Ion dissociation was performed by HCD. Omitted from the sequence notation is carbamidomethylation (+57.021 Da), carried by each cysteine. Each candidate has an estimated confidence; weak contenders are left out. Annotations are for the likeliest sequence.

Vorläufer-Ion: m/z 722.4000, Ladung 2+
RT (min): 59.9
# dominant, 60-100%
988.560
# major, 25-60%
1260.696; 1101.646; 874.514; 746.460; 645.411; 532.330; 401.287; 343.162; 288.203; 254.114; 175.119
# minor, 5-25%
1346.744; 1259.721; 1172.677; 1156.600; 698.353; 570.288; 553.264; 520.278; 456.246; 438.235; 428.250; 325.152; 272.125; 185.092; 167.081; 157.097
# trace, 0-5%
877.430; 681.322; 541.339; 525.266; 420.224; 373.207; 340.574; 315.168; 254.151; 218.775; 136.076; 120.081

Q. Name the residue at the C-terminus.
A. Arginine, written R.

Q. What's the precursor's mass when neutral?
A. Using (m/z − 1.00728) × 2, the mass is 1442.785 Da.

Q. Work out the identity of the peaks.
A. y1 = 175.119 | y2 = 288.203 | y3 = 401.287 | y4 = 532.330 | y5 = 645.411 | y6 = 746.460 | y7 = 874.514 | y8 = 988.560 | y9 = 1101.646 | y10 = 1172.677 | y11 = 1259.721 | y12 = 1346.744 | b2 = 185.092 | b3 = 272.125 | b4 = 343.162 | b5 = 456.246 | b6 = 570.288 | b7 = 698.353 | b11 = 1156.600 | b2-H2O = 167.081 | b3-H2O = 254.114 | b4-H2O = 325.152 | b5-H2O = 438.235 | b6-NH3 = 553.264 | b7-NH3 = 681.322 | a2 = 157.097 | a4 = 315.168 | a5 = 428.250

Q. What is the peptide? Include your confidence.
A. PSSALNQTLMLLR (0.90)

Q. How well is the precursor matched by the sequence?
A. The calculated m/z is 722.4030, so the error is -4.2 ppm.

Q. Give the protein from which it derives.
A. Conserved oligomeric Golgi complex subunit 6 (COG6, Q9Y2V7), residues 438 to 450.

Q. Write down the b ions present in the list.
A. b2, b3, b4, b5, b6, b7 and b11.